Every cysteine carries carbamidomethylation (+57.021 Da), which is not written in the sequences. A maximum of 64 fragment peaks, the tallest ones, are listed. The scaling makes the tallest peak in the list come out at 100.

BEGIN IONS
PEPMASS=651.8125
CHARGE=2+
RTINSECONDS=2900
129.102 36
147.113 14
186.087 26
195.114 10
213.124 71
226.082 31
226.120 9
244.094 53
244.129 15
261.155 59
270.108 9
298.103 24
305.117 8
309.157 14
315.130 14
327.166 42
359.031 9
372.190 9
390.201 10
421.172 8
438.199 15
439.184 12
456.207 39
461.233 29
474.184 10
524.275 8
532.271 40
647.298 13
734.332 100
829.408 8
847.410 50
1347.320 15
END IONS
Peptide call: [+27.9949]-LANELTDAADNK
Match confidence: 0.85
Competing matches: -
Chemical formula: C53H87N15O23; Calculated mass: 1301.6099 Da; Error: +0.4 ppm; Intensity explained: 75%; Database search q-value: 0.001; Precursor neutral mass: 1301.610 Da
Marked peaks:
* 147.11 = y1
* 261.16 = y2
* 734.33 = y7
* 847.41 = y8
* 213.12 = b2
* 327.17 = b3
* 456.21 = b4
* 129.10 = y1-H2O
* 244.13 = y2-NH3
* 829.41 = y8-H2O
* 195.11 = b2-H2O
* 309.16 = b3-H2O
* 438.20 = b4-H2O
* 439.18 = b4-NH3
* 186.09 = internal-AN
* 226.08 = internal-NE-H2O
* 244.09 = internal-NE
* 315.13 = internal-ANE

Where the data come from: Protease: trypsin. Fragmentation | HCD.